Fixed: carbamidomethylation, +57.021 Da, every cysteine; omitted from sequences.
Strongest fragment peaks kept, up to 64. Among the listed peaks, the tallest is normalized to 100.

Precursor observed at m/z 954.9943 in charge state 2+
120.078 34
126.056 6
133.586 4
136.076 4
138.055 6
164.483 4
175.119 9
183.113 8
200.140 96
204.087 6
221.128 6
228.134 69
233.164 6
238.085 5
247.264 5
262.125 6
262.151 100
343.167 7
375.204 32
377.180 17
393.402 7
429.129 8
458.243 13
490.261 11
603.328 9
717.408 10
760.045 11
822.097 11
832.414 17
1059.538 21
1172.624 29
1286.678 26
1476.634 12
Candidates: {"NIFTFNLNLNDILN[+0.9840]SR": "50%", "NIFTFNLNLNDIIN[+0.9840]SR": "50%"}
Mass alone cannot separate the I and L versions.
Observed mass: 1907.974 Da
Fragment annotation, assuming the first:
| m/z | ion |
|---|---|
| 175.119 | y1 |
| 262.151 | y2 |
| 377.180 | y3 |
| 490.261 | y4 |
| 832.414 | y7 |
| 1059.538 | y9 |
| 1172.624 | y10 |
| 1286.678 | y11 |
| 228.134 | b2 |
| 375.204 | b3 |
| 458.243 | b4-H2O |
| 200.140 | a2 |
| 120.078 | immonium F |

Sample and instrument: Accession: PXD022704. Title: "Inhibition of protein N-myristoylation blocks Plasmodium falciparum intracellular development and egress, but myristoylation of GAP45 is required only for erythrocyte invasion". organism=Plasmodium falciparum 3D7. The sample: strain: 3D7; material: schizont-stage parasites (saponin-lysed infected erythrocytes); treatment: vehicle (DMSO); time: 11 hours labelling, 34 to 45 hours post-invasion; medium: RPMI 1640 with Albumax II; extract: YnMyr-labelled proteins, neutravidin enriched. The digestion used trypsin. Instrument | Q Exactive.